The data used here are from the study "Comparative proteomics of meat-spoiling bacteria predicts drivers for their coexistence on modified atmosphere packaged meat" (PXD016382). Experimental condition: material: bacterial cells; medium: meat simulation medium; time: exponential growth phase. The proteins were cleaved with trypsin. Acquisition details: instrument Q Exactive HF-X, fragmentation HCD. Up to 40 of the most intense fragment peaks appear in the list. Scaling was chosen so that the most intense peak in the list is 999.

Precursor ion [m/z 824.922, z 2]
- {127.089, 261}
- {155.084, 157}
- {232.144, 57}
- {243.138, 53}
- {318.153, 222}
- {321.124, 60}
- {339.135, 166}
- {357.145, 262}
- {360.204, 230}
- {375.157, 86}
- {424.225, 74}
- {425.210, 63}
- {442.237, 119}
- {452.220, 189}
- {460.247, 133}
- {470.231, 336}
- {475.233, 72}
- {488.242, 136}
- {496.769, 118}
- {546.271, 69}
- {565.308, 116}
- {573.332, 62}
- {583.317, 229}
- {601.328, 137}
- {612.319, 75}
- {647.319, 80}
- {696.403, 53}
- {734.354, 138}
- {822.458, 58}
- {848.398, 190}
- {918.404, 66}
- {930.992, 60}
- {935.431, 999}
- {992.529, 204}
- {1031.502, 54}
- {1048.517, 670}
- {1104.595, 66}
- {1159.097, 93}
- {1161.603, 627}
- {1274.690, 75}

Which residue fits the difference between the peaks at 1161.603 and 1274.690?
Measured gap 113.087 versus residue mass 113.084: a match to leucine or isoleucine (L/I).

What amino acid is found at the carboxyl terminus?
R, that is, arginine.

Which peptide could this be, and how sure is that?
{"EGSTILISNSTADQGR": "firm, 99%"}

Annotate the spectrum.
y2	232.144
b4-H2O	357.145
y3	360.204
b4	375.157
a5	460.247
b5-H2O	470.231
y4	475.233
b5	488.242
y5	546.271
a6	573.332
b6-H2O	583.317
b6	601.328
y6	647.319
b7-H2O	696.403
y7	734.354
y8	848.398
y9-NH3	918.404
y9	935.431
y10	1048.517
y11	1161.603
y12	1274.690